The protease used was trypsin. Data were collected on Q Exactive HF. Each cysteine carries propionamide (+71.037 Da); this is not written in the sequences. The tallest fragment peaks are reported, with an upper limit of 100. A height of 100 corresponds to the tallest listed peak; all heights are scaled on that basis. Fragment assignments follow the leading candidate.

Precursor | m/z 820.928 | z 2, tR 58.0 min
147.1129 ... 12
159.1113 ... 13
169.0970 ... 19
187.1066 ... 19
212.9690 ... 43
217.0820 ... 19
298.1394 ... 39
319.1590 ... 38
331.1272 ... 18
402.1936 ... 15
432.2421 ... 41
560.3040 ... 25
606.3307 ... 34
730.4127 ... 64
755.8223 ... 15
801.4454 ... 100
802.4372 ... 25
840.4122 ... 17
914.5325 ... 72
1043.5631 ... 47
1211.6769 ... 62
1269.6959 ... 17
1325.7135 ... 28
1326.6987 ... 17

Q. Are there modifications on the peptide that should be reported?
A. None.

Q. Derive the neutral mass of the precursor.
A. Computed: 1639.841 Da. Method: (m/z − 1.00728) × 2.

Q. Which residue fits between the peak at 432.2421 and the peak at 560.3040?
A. Measured gap 128.0619 versus residue mass 128.0586: a match to glutamine (Q).

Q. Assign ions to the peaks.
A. y1 +K at 147.1129 | y3 +GD at 319.1590 | y4 +I at 432.2421 | y5 +Q at 560.3040 | y7 +GL at 730.4127 | y8 +A at 801.4454 | y9 +I at 914.5325 | y10 +E at 1043.5631 | y12 +PA at 1211.6769 | y12^2 at 606.3307 | y14 +GG at 1325.7135 | b2 +VS at 187.1066 | b9 at 840.4122 | b2-18 at 169.0970 | b3-18 at 298.1394 | a2 at 159.1113 | SE internal at 217.0820 | SEGG internal at 331.1272

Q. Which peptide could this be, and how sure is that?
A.
- VSEGGPAEIAGLQIGDK [0.99]

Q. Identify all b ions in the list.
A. b2 and b9.

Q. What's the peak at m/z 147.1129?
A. m/z 147.1129: y1, the last residue (K), charge 1+.